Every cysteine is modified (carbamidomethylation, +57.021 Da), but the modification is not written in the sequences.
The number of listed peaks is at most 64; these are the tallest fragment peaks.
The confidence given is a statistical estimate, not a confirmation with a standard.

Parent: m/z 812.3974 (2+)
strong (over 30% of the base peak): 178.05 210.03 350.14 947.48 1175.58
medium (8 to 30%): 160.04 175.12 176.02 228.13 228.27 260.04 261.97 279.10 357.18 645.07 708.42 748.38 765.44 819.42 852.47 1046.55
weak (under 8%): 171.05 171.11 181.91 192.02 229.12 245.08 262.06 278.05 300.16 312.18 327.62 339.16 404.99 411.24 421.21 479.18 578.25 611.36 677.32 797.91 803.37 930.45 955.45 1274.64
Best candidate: YDAVEVQANNMTLR
ID confidence: 0.99
Formula: C68H110N20O24S; Theoretical neutral mass: 1622.7723 Da; Backbone bonds with an ion: 8 of 13; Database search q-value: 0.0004; Order not fixed by the main ion series: Y1-D2, N9-L13
Annotated peaks:
y8+: 947.48
y10+: 1175.58
b3+: 350.14
y9+: 1046.55
b2+: 279.10
y7+: 819.42
y1+: 175.12
int(EVQ): 357.18
y6+: 748.38
y11+: 1274.64
b5+: 578.25
y8-NH3+: 930.45
int(AVE): 300.16
b6+: 677.32

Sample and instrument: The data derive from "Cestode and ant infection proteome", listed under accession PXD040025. This sample is of Temnothorax nylanderi origin. Proteolysis: trypsin. Mass spectrometer Q Exactive HF, fragmentation HCD.